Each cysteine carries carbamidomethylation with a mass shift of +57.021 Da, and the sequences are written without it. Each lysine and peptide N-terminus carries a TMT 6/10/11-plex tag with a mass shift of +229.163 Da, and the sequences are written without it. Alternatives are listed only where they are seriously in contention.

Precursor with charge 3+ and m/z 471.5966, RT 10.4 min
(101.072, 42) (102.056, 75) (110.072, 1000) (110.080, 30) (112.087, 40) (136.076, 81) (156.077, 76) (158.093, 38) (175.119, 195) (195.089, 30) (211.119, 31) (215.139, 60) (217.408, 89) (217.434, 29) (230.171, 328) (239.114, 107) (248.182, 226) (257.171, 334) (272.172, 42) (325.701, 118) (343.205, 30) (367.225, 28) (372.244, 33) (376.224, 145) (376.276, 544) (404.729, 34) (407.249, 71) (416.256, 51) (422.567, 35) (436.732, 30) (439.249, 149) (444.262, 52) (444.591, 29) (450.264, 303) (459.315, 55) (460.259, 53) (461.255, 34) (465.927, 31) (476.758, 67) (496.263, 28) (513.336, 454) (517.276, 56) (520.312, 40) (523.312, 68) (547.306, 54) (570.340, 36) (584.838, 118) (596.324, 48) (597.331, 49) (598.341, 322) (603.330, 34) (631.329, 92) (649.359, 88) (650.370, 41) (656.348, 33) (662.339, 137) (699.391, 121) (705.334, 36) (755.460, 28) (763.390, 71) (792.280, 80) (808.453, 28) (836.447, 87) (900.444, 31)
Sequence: GM[Oxidation]LDTHHK
Est. probability: 0.98
Modified residues: oxidation on M2 | Monoisotopic mass: 1411.7648 Da | Matched intensity: 60% | Protein: Eukaryotic translation initiation factor 5 (Eif5, Q07205) | Organism: Rattus norvegicus | Precursor neutral mass: 1411.768 Da
Assignments: 376.276 is y1; 513.336 is y2; 257.171 is y2 2+; 325.701 is y3 2+; 376.224 is y4 2+; 547.306 is b3; 662.339 is b4; 763.390 is b5; 900.444 is b6; 598.341 is b4-CH4SO; 699.391 is b5-CH4SO; 836.447 is b6-CH4SO; 450.264 is precursor-CH4SO 3+; 211.119 is TH-CO internal; 239.114 is TH internal; 110.072 is H immonium; 230.171 is intact tag

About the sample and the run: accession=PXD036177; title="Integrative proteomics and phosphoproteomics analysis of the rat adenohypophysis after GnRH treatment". This one is from Rattus norvegicus. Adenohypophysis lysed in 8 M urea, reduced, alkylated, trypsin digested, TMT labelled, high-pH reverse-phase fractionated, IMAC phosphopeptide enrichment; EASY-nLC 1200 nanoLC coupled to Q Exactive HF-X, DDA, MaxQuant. The sample: material: adenohypophysis; multiplexed conditions: negative control and GnRH (gonadorelin) treated. Proteolysis: trypsin. How were the ions fragmented? By HCD.